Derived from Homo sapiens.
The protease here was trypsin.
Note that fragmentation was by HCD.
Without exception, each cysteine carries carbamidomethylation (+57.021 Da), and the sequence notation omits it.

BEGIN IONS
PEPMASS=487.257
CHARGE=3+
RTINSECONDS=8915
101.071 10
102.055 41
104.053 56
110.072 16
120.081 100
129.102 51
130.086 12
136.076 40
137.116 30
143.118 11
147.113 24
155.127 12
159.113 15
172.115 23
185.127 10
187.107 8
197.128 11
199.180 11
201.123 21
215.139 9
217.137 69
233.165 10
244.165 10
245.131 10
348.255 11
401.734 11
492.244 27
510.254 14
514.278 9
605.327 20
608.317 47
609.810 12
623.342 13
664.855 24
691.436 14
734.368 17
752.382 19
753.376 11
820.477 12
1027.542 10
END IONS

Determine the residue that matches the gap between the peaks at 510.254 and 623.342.
gap=113.088; residue=leucine or isoleucine (L/I); residue mass=113.084

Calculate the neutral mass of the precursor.
1458.749 Da [(m/z − 1.00728) × 3].

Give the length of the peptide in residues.
12 residues long.

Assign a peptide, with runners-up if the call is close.
- MLSTFKELFSEK [99%]

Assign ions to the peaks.
Imm-E: 102.055
Imm-M: 104.053
Imm-F: 120.081
y(1)-H2O: 129.102
y(1)-NH3: 130.086
y(1): 147.113
internal LS: 201.123
a(2): 217.137
b(2): 245.131
y(4)-H2O: 492.244
y(4): 510.254
y(8)++: 514.278
y(5)-H2O: 605.327
y(10)++: 608.317
y(5): 623.342
y(11)++: 664.855
y(6)-H2O: 734.368
y(6): 752.382
y(8): 1027.542

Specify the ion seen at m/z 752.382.
m/z: 752.382 | Ion: y(6) | Description: the last 6 residues (ELFSEK), charge 1+

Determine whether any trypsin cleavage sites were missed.
The chain stayed uncut after K6, which makes 1.

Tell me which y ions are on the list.
y1, y4, y5, y6, y8, y10 and y11.